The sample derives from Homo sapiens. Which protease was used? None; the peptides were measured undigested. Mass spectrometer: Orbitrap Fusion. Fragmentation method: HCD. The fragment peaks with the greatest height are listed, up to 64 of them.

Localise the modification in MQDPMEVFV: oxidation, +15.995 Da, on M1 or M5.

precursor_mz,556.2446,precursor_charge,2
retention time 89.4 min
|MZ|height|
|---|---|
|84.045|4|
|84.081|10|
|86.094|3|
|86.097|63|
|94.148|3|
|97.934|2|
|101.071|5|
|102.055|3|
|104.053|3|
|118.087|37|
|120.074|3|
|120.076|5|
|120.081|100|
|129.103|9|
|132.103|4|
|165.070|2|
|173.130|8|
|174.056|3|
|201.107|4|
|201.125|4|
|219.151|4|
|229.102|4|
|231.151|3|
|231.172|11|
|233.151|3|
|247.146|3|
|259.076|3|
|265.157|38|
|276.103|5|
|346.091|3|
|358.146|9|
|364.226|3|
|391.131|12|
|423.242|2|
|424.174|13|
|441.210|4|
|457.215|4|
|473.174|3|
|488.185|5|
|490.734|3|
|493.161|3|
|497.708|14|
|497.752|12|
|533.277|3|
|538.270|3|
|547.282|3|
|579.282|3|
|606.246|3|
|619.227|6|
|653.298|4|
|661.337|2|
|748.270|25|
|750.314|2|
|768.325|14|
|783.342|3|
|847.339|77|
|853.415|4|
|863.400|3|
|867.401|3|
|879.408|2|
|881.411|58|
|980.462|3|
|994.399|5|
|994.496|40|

M1, not M5, is consistent with b2 at 276.103, b3 at 391.131 and b4 at 488.185. Answer: M1 (M(ox)QDPMEVFV).

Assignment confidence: firm, 99%
Ion assignments: immonium E-H2O at 84.045 | immonium Q at 101.071 | immonium E at 102.055 | immonium M at 104.053 | y1 at 118.087 | immonium F at 120.081 | int(PM-CO) at 201.107 | int(PM) at 229.102 | y2-H2O at 247.146 | b2-NH3 at 259.076 | y2 at 265.157 | b2 at 276.103 | int(PME) at 358.146 | y3 at 364.226 | b3 at 391.131 | int(PMEV) at 457.215 | int(DPME) at 473.174 | b4 at 488.185 | b5 at 619.227 | b6 at 748.270 | b7-CH4SO at 783.342 | b7 at 847.339 | b8 at 994.399